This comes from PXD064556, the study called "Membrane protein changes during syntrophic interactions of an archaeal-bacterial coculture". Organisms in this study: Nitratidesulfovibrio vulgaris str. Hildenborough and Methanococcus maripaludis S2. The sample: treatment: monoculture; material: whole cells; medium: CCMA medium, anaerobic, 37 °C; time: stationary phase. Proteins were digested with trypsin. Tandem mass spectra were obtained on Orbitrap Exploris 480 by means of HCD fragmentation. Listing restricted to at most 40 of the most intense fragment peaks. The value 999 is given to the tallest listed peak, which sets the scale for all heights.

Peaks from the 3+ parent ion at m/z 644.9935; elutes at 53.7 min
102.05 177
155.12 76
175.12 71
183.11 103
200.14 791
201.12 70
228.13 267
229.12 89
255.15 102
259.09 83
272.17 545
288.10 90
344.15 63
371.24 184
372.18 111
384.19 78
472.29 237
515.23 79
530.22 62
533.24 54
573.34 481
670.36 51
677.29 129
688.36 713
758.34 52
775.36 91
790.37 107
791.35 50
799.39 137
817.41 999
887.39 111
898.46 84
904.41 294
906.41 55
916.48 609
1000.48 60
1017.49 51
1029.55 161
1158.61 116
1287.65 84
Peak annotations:
- 102.05: imm. E
- 175.12: y1
- 183.11: int(IS-H2O)
- 200.14: a2
- 201.12: int(IS)
- 228.13: b2
- 229.12: int(VE)
- 255.15: y2-NH3
- 259.09: int(EE)
- 272.17: y2
- 344.15: int(VED)
- 371.24: y3
- 372.18: int(LEE)
- 384.19: b4-H2O
- 472.29: y4
- 515.23: b5-H2O
- 533.24: b5
- 573.34: y5
- 670.36: y6-H2O
- 688.36: y6
- 758.34: b7-NH3
- 775.36: b7
- 799.39: y7-H2O
- 817.41: y7
- 887.39: b8-NH3
- 898.46: y8-H2O
- 904.41: b8
- 916.48: y8
- 1000.48: b9-NH3
- 1017.49: b9
- 1029.55: y9
- 1158.61: y10
- 1287.65: y11
Best candidate: NISSMLEEIVEDTTVPR, probability 99%
Elemental formula: C81H137N21O31S
Theoretical neutral mass: 1931.9510 Da
Mass error: +4.0 ppm
Explained intensity: 93%
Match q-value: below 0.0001
Source protein: UPF0147 protein MMP1188 (MMP1188, Q6LY05)
Protein positions: 15-31
Species: Methanococcus maripaludis
Observed mass: 1931.959 Da
Residues the ladder does not order: N1-I2, S3-M5